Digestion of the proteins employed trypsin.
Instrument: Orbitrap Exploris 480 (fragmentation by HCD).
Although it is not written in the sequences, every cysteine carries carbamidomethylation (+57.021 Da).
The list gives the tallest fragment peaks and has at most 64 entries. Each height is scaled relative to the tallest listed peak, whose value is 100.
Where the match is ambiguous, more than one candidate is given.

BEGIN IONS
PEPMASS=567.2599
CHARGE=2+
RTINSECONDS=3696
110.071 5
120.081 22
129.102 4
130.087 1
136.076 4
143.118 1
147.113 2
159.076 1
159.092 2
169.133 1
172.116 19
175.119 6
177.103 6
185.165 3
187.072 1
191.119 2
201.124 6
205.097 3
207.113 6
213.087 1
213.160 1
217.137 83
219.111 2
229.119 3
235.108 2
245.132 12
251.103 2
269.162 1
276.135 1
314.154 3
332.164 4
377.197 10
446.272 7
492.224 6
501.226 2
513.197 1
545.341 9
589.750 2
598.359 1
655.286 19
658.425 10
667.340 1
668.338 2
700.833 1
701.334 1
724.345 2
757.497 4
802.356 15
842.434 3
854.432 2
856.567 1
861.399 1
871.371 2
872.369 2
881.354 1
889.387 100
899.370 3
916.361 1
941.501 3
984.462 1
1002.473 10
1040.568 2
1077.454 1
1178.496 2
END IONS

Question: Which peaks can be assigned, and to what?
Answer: 120.08 [Imm-F]; 136.08 [Imm-Y]; 175.12 [y1]; 201.12 [int. IS]; 207.11 [int. SF-CO]; 217.14 [a2]; 235.11 [int. SF]; 245.13 [b2]; 314.15 [b3-H2O]; 332.16 [b3]; 377.20 [y3]; 492.22 [y4]; 513.20 [int. SFYD]; 655.29 [y5]; 802.36 [y6]; 871.37 [y7-H2O]; 872.37 [y7-NH3]; 889.39 [y7]; 984.46 [y8-H2O]; 1002.47 [y8]

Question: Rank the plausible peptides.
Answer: MISFYDMAR
Confidence: almost certain, 99%

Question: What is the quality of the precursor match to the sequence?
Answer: theoretical_mz=567.2595; error=+0.6 ppm.

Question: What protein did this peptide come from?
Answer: V-type proton ATPase catalytic subunit A (Atp6v1a, P50516), residues 544 to 552.

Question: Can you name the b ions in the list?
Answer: b2 and b3.

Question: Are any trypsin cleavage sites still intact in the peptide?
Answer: No missed cleavages.